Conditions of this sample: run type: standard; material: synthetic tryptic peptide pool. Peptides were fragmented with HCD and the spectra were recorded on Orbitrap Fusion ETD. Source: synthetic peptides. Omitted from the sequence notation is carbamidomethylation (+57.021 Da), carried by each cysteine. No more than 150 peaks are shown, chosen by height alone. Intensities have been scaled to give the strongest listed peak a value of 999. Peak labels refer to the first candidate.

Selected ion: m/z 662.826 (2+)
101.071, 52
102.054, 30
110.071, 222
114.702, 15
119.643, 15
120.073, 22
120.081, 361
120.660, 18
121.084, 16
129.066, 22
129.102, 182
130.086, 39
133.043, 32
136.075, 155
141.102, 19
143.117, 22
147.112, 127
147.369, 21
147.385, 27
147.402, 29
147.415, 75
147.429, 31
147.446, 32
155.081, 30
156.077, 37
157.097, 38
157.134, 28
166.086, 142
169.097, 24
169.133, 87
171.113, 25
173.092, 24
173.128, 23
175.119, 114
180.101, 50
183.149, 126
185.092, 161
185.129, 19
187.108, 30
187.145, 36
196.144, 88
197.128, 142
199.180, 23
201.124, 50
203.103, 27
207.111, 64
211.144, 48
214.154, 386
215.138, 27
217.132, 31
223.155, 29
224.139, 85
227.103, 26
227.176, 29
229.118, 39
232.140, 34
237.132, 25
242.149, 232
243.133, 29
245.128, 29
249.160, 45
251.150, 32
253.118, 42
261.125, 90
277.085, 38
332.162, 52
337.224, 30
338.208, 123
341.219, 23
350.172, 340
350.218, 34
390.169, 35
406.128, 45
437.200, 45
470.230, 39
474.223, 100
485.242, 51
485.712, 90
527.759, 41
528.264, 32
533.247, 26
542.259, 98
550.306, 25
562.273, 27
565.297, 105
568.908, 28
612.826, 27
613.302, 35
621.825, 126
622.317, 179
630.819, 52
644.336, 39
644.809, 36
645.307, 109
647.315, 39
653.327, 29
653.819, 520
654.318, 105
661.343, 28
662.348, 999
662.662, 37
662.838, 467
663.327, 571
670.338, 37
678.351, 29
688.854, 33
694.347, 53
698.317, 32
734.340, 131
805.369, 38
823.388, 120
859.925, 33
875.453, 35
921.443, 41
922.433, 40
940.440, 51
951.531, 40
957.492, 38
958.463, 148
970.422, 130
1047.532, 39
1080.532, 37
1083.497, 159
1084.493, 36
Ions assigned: 166.086 [y1]; 253.118 [y2]; 350.172 [y3]; 437.200 [y4]; 565.297 [y5]; 694.347 [y6]; 823.388 [y7]; 970.422 [y8]; 485.712 [y8++]; 1083.497 [y9]; 542.259 [y9++]; 242.149 [b2]; 332.162 [y3-H2O]; 805.369 [y7-H2O]; 533.247 [y9-H2O++]; 224.139 [b2-H2O]; 337.224 [b3-H2O]; 338.208 [b3-NH3]; 485.242 [b4-NH3]; 613.302 [b5-H2O]; 957.492 [b8-H2O]; 958.463 [b8-NH3]; 527.759 [b9-H2O++]; 101.071 [a1]; 214.154 [a2]; 630.819 [parent-CH4SO++]; 653.819 [parent-H2O++]; 157.097 [int(SP-CO)]; 185.092 [int(SP)]; 199.180 [int(IL-CO)]; 227.176 [int(IL)]; 261.125 [int(LM[Oxidation])]; 277.085 [int(M[Oxidation]E)]; 390.169 [int(LM[Oxidation]E)]; 406.128 [int(M[Oxidation]EE)]; 474.223 [int(EEKS)]; 102.054 [immonium E]; 120.081 [immonium F]; 121.084 [immonium F isotope]; 528.264 [b9-H2O++ isotope]; 654.318 [parent-H2O++ isotope]; 1084.493 [y9 isotope]
Interpretation: QILM[Oxidation]EEKSPSF [0.99]
PTMs: oxidation on M4 | Chemical formula: C58H93N13O20S | Theoretical neutral mass: 1323.6381 Da | Cleavages seen: 9 of 10 | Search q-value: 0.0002 | Observed mass: 1323.637 Da | Peptide ends: one end was not made by the enzyme | Residues the ladder does not order: Q1-I2